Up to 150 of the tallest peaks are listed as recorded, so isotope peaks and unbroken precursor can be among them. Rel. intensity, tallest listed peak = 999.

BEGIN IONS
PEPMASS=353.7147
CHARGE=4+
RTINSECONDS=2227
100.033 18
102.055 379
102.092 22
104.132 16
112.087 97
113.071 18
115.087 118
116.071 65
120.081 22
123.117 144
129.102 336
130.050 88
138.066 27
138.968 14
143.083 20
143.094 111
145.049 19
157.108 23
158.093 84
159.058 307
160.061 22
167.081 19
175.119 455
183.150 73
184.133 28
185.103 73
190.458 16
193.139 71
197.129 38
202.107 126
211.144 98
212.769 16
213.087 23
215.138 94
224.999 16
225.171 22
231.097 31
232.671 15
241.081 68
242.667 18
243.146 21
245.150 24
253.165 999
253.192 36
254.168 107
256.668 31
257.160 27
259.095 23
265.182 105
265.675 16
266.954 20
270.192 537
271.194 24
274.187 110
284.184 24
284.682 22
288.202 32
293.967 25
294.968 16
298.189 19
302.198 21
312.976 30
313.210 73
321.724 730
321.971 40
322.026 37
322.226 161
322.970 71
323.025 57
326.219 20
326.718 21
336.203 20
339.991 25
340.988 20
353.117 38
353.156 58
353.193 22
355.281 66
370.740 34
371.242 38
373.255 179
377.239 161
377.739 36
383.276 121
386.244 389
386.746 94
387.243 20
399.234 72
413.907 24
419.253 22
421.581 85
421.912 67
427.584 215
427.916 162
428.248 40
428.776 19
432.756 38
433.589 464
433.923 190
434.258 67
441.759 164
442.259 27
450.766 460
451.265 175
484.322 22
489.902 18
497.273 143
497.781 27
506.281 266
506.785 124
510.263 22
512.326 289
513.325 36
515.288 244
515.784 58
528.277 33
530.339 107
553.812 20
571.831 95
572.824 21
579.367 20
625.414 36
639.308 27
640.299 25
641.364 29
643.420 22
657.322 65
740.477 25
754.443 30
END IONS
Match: LRIEEEIRVVR, high
PTMs: none
Precursor neutral mass: 1410.830 Da
Fragment matches:
* 102.055 = imm(E)
* 112.087 = imm(R-NH3)
* 157.108 = y1-H2O
* 158.093 = y1-NH3
* 175.119 = y1
* 253.165 = b2-NH3
* 254.168 = b2-NH3 M+1
* 257.160 = y2-NH3
* 265.182 = y4++
* 270.192 = b2
* 271.194 = b2 M+1
* 274.187 = y2
* 313.210 = y5-NH3++
* 321.724 = y5++
* 322.226 = y5++ M+1
* 373.255 = y3
* 377.239 = y6-H2O++
* 377.739 = y6-H2O++ M+1
* 383.276 = b3
* 386.244 = y6++
* 386.746 = y6++ M+1
* 399.234 = internal-RIE
* 433.589 = y10+++
* 433.923 = y10+++ M+1
* 434.258 = y10+++ M+2
* 441.759 = y7-H2O++
* 442.259 = y7-H2O++ M+1
* 450.766 = y7++
* 451.265 = y7++ M+1
* 506.281 = y8-H2O++
* 506.785 = y8-H2O++ M+1
* 515.288 = y8++
* 528.277 = internal-RIEE
* 571.831 = y9++
* 625.414 = y5-NH3
* 641.364 = b5

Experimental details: This one is from Homo sapiens. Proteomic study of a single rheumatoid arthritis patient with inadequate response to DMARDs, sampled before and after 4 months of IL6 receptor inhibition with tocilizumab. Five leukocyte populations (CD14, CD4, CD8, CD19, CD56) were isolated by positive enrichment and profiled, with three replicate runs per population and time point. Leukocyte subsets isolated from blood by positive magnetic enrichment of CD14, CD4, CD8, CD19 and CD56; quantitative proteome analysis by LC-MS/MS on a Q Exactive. Conditions of this sample: clinical group: rheumatoid arthritis; material: CD14+ monocytes; method: LC-MS/MS Q Exactive. For digestion, trypsin was used. The technique used to fragment the peptides was HCD.